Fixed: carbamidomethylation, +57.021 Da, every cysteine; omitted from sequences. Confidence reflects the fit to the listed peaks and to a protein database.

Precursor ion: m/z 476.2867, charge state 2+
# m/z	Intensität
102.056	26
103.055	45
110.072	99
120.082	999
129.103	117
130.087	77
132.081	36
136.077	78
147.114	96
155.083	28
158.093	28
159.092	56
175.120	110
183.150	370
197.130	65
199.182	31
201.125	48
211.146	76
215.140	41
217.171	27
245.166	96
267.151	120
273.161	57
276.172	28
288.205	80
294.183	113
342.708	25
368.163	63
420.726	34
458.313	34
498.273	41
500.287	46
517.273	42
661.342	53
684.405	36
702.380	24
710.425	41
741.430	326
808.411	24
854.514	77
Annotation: [(183.150, "a2"), (741.430, "y7"), (294.183, "y5++"), (175.120, "y1"), (854.514, "y8"), (211.146, "b2"), (684.405, "y6"), (458.313, "y4"), (158.093, "y1-NH3"), (102.056, "imm. E"), (342.708, "y6++")]
Best match: PIGPELLGR
Conf.: 99%
Error: +4.1 ppm | Intensity explained: 32% | Backbone bonds with an ion: 6 of 8 | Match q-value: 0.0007 | Protein match: ATP synthase subunit alpha (ATP1, A0A1D8PDC4) | Residues: 136-144 | Measured neutral mass: 950.559 Da | Peptide ends: one end was not made by the enzyme | Stretches of unproven order: L6-G8

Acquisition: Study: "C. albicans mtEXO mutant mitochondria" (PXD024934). Derived from Candida albicans. Sample conditions: material: isolated mitochondria; extract: FASP trypsin digest. Proteins were subjected to digestion with trypsin. Note that the data were acquired on LTQ Orbitrap Elite with HCD fragmentation.